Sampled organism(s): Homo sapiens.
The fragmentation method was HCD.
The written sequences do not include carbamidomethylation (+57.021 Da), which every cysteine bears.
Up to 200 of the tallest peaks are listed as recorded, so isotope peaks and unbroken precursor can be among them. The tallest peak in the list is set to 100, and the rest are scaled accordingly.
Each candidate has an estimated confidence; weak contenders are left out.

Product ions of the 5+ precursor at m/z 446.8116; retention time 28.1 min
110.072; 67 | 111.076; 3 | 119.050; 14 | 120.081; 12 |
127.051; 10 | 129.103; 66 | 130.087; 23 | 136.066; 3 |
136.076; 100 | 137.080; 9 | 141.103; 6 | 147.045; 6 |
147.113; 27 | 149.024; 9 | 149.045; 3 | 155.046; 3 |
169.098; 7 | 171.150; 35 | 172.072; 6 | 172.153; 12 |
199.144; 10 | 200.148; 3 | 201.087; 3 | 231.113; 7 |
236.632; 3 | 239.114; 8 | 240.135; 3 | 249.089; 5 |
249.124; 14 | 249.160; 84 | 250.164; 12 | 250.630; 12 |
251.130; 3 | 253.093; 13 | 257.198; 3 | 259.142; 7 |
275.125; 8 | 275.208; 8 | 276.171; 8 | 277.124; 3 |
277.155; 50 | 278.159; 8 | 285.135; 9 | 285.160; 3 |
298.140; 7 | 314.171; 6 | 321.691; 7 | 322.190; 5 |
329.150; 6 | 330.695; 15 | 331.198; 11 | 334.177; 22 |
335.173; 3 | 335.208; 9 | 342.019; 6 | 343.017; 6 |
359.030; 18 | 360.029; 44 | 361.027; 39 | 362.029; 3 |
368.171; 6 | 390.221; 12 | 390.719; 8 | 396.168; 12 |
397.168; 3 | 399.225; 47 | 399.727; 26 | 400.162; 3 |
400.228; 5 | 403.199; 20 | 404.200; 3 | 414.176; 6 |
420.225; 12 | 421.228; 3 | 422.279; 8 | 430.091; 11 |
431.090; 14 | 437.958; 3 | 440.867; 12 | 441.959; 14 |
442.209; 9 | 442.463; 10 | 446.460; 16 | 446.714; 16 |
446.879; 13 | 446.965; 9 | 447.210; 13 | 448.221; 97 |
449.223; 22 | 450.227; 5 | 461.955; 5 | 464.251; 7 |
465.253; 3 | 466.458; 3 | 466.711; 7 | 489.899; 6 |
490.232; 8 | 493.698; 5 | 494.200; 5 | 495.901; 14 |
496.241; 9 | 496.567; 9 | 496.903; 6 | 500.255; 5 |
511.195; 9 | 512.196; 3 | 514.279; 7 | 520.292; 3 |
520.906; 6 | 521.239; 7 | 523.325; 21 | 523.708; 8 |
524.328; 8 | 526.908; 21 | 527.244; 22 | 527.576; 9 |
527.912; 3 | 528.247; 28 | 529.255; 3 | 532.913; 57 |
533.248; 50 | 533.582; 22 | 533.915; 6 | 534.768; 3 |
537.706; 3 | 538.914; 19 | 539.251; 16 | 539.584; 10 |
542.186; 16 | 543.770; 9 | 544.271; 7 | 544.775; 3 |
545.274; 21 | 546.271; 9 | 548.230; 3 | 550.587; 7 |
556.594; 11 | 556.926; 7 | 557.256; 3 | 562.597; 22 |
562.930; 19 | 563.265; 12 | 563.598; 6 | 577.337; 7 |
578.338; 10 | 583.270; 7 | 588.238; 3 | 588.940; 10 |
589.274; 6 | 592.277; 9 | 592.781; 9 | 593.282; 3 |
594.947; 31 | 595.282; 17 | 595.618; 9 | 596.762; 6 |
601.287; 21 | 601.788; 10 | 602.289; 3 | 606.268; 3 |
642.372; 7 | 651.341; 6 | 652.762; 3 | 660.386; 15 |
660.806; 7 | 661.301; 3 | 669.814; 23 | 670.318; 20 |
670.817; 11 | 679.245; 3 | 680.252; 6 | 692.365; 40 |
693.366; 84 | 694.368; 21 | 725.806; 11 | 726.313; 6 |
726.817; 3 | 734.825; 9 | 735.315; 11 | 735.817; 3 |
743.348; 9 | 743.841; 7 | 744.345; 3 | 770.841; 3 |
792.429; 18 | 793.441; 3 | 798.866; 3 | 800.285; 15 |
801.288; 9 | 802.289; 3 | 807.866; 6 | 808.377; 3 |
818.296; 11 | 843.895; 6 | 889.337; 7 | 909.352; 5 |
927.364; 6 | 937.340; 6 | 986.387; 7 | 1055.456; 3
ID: YLGNPAEFHDSSDHHTFKK (prob. 99%)
Modifications: none
Elemental formula: C100H140N28O31
Error: -1.0 ppm
From protein: Reticulocalbin-1 (RCN1, Q15293)
Residues: 148-166
Organism: Homo sapiens
Precursor neutral mass: 2229.022 Da
Ions assigned:
- 136.08: Y immonium
- 249.16: a2
- 110.07: H immonium
- 129.10: y1-H2O
- 277.16: b2
- 399.23: y6^2+
- 594.95: y15^3+
- 528.25: b5-NH3
- 147.11: y1
- 399.73: y6^2+ M+1
- 669.81: y11^2+
- 130.09: y1-NH3
- 562.60: y14^3+
- 334.18: b3
- 545.27: b5
- 523.33: y4
- 601.29: y10^2+
- 670.32: y11^2+ M+1
- 562.93: y14^3+ M+1
- 538.91: y13^3+
- 595.28: y15^3+ M+1
- 539.25: y13^3+ M+1
- 330.70: y5^2+
- 660.39: y5
- 249.12: int(TF)
- 495.90: y12^3+
- 253.09: int(HD)
- 120.08: F immonium
- 250.16: a2 M+1
- 390.22: y6-H2O^2+
- 563.27: y14^3+ M+2
- 396.17: int(EFH-H2O)
- 331.20: y5^2+ M+1
- 670.82: y11^2+ M+2
- 601.79: y10^2+ M+1
- 539.58: y13^3+ M+2
- 595.62: y15^3+ M+2
- 592.28: y10-H2O^2+
- 137.08: Y immonium M+1
- 592.78: y10-H2O^2+ M+1
- 543.77: y9^2+
- 743.35: y12^2+
- 285.14: int(FH)
- 275.21: y2
- 275.13: int(HH)
- 239.11: int(HT)
- 390.72: y6-H2O^2+ M+1
- 524.33: y4 M+1
- 276.17: int(FK)
- 278.16: b2 M+1
- 422.28: y3
- 321.69: y5-H2O^2+
- 298.14: int(PAE)
- 642.37: y5-H2O
- 660.81: y11-H2O^2+
- 169.10: int(PA)
- 544.27: y9^2+ M+1
- 231.11: int(TF-H2O)
- 514.28: int(HTFK)
- 259.14: b2-H2O
- 141.10: int(PA-CO)
- 414.18: int(EFH)
- 807.87: y13^2+
- 172.07: int(GN)
- 563.60: y14^3+ M+3
- 500.26: y8^2+
- 322.19: y5-H2O^2+ M+1
- 400.23: y6^2+ M+2
- 111.08: H immonium M+1
- 544.78: y9^2+ M+2
- 201.09: int(AE)
- 593.28: y10-H2O^2+ M+2
- 602.29: y10^2+ M+2
- 529.26: b5-NH3 M+1
- 798.87: y13-H2O^2+
- 400.16: int(FHD)
- 257.20: y2-H2O
- 534.77: y9-H2O^2+
- 397.17: int(EFH-H2O) M+1